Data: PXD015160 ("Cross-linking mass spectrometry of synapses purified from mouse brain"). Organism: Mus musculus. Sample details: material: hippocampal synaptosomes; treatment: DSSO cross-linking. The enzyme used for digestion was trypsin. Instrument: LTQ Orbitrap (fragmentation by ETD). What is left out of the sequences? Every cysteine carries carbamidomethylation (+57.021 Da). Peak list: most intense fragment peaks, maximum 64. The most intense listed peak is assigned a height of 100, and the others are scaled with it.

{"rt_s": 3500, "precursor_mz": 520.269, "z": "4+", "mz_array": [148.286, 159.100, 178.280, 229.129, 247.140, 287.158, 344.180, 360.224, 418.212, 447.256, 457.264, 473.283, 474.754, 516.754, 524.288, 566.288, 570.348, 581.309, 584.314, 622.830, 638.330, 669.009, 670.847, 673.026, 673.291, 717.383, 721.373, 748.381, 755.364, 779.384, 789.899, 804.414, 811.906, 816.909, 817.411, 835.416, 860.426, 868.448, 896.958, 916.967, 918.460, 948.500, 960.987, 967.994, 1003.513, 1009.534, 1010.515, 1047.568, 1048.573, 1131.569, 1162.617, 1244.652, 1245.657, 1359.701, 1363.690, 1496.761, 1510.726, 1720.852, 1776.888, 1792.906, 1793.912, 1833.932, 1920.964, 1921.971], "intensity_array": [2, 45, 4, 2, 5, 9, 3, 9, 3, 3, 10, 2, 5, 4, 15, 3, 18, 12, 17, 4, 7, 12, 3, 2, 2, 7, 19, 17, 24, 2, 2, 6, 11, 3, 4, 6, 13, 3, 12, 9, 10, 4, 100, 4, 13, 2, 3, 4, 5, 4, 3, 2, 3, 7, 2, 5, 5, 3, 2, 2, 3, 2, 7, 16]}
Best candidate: GATLSHHNIVNNSM[Oxidation]LIGQR
Probability: 0.99
Mods: oxidation on M14
Explained intensity: 90%
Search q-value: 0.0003
Source protein: Medium-chain acyl-CoA ligase ACSF2, mitochondrial (Acsf2, Q8VCW8)
Residues: 272-290
Interpreted peaks:
- 473.283: y4+
- 159.100: z1+
- 287.158: z2+
- 344.180: z3+
- 457.264: z4+
- 570.348: z5+
- 717.383: z6+
- 804.414: z7+
- 918.460: z8+
- 516.754: z9++
- 1131.569: z10+
- 566.288: z10++
- 1244.652: z11+
- 622.830: z11++
- 748.381: z13++
- 816.909: z14++
- 860.426: z15++
- 916.967: z16++
- 669.009: z18+++
- 247.140: c3+
- 360.224: c4+
- 447.256: c5+
- 584.314: c6+
- 721.373: c7+
- 835.416: c8+
- 418.212: c8++
- 948.500: c9+
- 474.754: c9++
- 1047.568: c10+
- 524.288: c10++
- 581.309: c11++
- 638.330: c12++
- 755.364: c14++
- 811.906: c15++
- 868.448: c16++
- 1792.906: c17+
- 896.958: c17++
- 1920.964: c18+
- 960.987: c18++
- 1245.657: z11+H+
- 1359.701: z12+H+
- 1496.761: z13+H+
- 1720.852: z15+H+
- 1833.932: z16+H+
- 817.411: z14++ isotope
- 1048.573: c10+ isotope
- 1793.912: c17+ isotope
- 1921.971: c18+ isotope